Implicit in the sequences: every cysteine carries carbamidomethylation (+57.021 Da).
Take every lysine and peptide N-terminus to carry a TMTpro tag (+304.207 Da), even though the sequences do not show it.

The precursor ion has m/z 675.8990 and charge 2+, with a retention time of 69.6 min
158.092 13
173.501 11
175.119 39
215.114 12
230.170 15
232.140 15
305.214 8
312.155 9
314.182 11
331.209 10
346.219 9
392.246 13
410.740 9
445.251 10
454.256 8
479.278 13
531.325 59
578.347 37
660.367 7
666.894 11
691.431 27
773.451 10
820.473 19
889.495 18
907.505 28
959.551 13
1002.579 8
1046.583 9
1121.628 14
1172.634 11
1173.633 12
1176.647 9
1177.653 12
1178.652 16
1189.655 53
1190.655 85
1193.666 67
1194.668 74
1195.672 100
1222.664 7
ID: SSVLESLVGR
Estimated confidence: high, 99%
Alternative assignments: none
Mods: only the fixed ones; Elemental formula: C52[13C]7H104N14[15N]2O19; Precursor mass error: -0.3 ppm; Cleavages seen: 9 of 9; Order not fixed by the main ion series: none
Explained peaks: 158.092 (y1-NH3+), 175.119 (y1+), 215.114 (y2-NH3+), 232.140 (y2+), 305.214 (intact tag), 314.182 (y3-NH3+), 331.209 (y3+), 392.246 (b1+), 479.278 (b2+), 531.325 (y5+), 578.347 (b3+), 660.367 (y6+), 666.894 (prec-H2O++), 691.431 (b4+), 773.451 (y7+), 820.473 (b5+), 889.495 (b6-H2O+), 907.505 (b6+), 959.551 (y9+), 1002.579 (b7-H2O+)

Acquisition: The sample was taken from Rattus norvegicus. Sample conditions: material: whole brain. The digest was prepared with trypsin. Instrument: Orbitrap Fusion (fragmentation by HCD).